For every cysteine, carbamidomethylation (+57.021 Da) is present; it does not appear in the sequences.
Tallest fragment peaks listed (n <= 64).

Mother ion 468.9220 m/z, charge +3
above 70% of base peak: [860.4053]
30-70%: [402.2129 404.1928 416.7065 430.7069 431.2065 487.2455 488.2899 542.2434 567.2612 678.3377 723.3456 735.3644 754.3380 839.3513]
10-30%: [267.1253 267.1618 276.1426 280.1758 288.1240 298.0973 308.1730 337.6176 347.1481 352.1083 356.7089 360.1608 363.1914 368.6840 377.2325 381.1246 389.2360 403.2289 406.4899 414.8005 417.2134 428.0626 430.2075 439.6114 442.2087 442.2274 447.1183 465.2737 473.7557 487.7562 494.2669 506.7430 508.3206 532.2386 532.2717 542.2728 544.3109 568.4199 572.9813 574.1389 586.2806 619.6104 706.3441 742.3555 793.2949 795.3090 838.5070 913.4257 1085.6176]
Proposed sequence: PGFQHVGHLVSVK
Chance of being right: 35%
Competing matches: n/a
Peak assignments: 860.4053 b8+, 487.2455 b9++, 430.7069 b8++, 723.3456 b7+, 488.2899 y9++, 567.2612 b5+, 430.2075 b4+, 838.5070 y8+, 1085.6176 y10-H2O+

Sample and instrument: Recorded for this sample: organism: Macaca fascicularis; material: sperm. Proteins were digested with trypsin. Spectra from timsTOF Pro.